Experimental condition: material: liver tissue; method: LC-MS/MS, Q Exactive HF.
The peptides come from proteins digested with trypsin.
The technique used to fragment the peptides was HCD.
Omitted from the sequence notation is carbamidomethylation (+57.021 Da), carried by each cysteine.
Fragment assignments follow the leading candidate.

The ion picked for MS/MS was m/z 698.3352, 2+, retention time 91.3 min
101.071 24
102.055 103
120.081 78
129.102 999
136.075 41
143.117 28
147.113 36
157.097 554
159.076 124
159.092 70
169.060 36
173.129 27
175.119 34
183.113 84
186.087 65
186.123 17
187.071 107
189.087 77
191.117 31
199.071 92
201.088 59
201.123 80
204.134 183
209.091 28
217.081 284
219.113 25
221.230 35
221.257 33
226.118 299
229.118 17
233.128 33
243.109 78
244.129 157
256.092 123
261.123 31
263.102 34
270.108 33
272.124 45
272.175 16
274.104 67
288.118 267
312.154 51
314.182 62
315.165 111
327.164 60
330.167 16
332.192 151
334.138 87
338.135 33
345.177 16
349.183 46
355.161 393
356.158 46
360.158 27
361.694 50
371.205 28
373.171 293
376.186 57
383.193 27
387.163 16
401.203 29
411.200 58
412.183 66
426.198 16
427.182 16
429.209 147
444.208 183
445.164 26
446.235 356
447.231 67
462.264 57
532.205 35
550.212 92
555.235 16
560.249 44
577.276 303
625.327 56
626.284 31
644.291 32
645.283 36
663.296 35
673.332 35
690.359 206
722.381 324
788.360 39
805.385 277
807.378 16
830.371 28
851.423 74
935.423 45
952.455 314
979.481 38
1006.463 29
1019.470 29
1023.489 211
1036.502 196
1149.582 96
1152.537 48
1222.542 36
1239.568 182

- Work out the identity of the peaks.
  147.113,y1+ +K
204.134,y2+ +G
332.192,y3+ +Q
446.235,y4+ +N
577.276,y5+ +M
690.359,y6+ +L
805.385,y7+ +D
952.455,y8+ +F
1023.489,y9+ +A
1152.537,y10+ +E
1239.568,y11+ +S
157.097,b1+ +(+43.01)-I
244.129,b2+ +S
373.171,b3+ +E
444.208,b4+ +A
186.123,y2-H2O+
314.182,y3-H2O+
315.165,y3-NH3+
429.209,y4-NH3+
560.249,y5-NH3+
673.332,y6-NH3+
788.360,y7-NH3+
935.423,y8-NH3+
1006.463,y9-NH3+
1222.542,y11-NH3+
226.118,b2-H2O+
355.161,b3-H2O+
426.198,b4-H2O+
129.102,a1+
345.177,a3+
186.087,int QG
189.087,int SE-CO
191.117,int AF-CO
199.071,int SE-H2O
201.088,int EA
201.123,int DL-CO
217.081,int SE
219.113,int AF
229.118,int DL
243.109,int NQ
263.102,int FD
270.108,int SEA-H2O
288.118,int SEA
334.138,int AFD
360.158,int DLM
376.186,int FDL
101.071,imm(Q)
102.055,imm(E)
120.081,imm(F)

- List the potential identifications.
  * (+43.01)-ISEAFDLMNQGK, very strong

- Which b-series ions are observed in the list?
  b1, b2, b3 and b4.